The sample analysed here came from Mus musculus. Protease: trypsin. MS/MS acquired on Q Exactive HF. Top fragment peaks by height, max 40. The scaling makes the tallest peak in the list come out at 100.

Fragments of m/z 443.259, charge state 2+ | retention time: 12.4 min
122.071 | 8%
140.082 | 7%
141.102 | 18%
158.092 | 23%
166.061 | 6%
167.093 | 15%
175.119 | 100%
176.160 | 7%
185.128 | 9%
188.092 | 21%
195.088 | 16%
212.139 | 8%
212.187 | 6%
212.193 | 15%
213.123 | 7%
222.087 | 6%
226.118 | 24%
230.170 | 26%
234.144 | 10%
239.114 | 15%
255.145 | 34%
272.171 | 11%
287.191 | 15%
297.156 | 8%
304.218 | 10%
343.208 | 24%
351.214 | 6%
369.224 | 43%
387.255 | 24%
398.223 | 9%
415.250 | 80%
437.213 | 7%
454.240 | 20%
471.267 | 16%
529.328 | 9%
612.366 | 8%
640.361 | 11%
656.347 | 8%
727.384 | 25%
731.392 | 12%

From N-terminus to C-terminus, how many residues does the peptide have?
7 residues.

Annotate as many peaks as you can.
158.092 (y1-17) | 175.119 (y1) | 226.118 (internal GAP) | 230.170 (whole tag) | 287.191 (b1) | 297.156 (internal GAPA) | 343.208 (y3) | 387.255 (a2) | 398.223 (b2-17) | 415.250 (b2) | 454.240 (y5-17) | 471.267 (y5) | 612.366 (a5) | 640.361 (b5)

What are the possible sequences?
- [TMT6plex]-GQGAPAR, probability 0.95